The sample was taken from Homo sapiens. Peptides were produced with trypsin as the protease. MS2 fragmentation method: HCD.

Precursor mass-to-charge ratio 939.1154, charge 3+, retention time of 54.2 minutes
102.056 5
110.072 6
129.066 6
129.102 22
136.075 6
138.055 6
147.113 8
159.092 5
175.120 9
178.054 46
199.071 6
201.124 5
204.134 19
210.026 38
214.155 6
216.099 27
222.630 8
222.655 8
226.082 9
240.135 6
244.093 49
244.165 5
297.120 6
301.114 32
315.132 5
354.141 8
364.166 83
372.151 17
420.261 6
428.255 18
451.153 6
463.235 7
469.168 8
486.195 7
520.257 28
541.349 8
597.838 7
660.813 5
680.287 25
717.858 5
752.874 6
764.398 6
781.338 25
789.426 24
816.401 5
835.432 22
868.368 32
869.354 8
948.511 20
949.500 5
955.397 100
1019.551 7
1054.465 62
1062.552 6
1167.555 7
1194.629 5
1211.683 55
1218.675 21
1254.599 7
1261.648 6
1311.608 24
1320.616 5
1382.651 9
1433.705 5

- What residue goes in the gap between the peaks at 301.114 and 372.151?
  A difference of 71.037 is observed; it matches alanine (A), residue mass 71.037.

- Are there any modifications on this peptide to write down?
  Yes. Modification entry: carbamidomethylation on C24 and carbamidomethylation on C27.

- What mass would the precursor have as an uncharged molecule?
  The value is 2814.324 Da, the product of (m/z − 1.00728) and 3.

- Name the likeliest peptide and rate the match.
  NEGAGGPPPKTDQALAGSLVSSTC[Carbamidomethyl]GVC[Carbamidomethyl]GK [0.99]

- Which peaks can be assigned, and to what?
  102.056 Imm-E
129.066 int GA
129.102 y1-H2O+
147.113 y1+
201.124 int SL
204.134 y2+
216.099 a2+
226.082 b2-H2O+
244.093 b2+
301.114 b3+
315.132 int DQA
354.141 b4-H2O+
364.166 y3+
372.151 b4+
420.261 int PPPK
463.235 y4+
469.168 b6-NH3+
486.195 b6+
520.257 y5+
660.813 b14++
752.874 b16++
781.338 y7+
816.401 b18-NH3++
868.368 y8+
955.397 y9+
1054.465 y10+
1167.555 y11+
1254.599 y12+
1311.608 y13+
1320.616 b14+
1382.651 y14+
1433.705 b15+

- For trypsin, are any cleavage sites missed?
  1 missed, following K10.

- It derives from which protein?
  MICAL-like protein 2 (MICALL2, Q8IY33), residues 165 to 193.